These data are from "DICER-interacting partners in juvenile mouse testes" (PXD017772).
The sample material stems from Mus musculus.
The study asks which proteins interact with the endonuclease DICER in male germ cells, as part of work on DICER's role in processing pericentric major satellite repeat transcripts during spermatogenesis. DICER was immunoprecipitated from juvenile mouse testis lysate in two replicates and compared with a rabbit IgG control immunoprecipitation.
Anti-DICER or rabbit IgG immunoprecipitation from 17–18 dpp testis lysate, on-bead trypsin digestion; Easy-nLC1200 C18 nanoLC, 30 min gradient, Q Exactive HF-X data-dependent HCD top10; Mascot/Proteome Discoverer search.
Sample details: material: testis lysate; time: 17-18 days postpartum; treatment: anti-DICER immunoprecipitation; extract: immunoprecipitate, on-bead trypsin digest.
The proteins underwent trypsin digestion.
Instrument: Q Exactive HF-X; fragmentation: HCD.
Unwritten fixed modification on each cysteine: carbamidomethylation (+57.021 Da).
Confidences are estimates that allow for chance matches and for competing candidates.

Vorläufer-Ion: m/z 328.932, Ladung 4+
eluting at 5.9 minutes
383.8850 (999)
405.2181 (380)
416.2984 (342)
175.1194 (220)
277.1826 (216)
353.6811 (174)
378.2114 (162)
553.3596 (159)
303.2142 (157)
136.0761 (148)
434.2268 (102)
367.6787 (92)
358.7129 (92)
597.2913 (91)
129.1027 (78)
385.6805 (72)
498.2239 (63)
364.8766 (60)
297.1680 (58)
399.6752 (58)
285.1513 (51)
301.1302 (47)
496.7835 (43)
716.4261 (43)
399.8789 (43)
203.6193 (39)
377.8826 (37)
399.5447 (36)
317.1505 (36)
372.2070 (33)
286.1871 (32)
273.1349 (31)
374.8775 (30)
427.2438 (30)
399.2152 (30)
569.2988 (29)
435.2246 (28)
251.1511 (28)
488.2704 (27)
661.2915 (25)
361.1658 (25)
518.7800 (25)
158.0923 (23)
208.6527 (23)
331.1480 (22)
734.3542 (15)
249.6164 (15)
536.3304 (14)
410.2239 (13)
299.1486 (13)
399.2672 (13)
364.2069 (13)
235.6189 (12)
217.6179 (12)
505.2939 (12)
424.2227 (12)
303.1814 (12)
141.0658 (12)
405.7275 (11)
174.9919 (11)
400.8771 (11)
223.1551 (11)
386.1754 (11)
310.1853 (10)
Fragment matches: 175.12 y1; 303.21 y2; 416.30 y3; 208.65 y3^2+; 553.36 y4; 277.18 y4^2+; 716.43 y5; 358.71 y5^2+; 427.24 y6^2+; 505.29 y7^2+; 405.22 y9^3+; 597.29 b5; 299.15 b5^2+; 158.09 y1-17; 286.19 y2-17; 399.27 y3-17; 536.33 y4-17; 496.78 y7-17^2+; 129.10 a2; 569.30 a5; 223.16 internal-HL-28; 251.15 internal-HL; 273.13 internal-HY-28; 301.13 internal-HY; 361.17 internal-GM[Oxidation]R; 498.22 internal-GM[Oxidation]RH; 136.08 immonium Y
First choice: VGM[Oxidation]RHYHLKR [confident]
Mods: oxidation on M3
Calculated monoisotopic mass: 1311.6982 Da
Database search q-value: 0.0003
Protein: Large ribosomal subunit protein uL15 (Rpl27a, P14115)
Residues: 56-65
Species: Mus musculus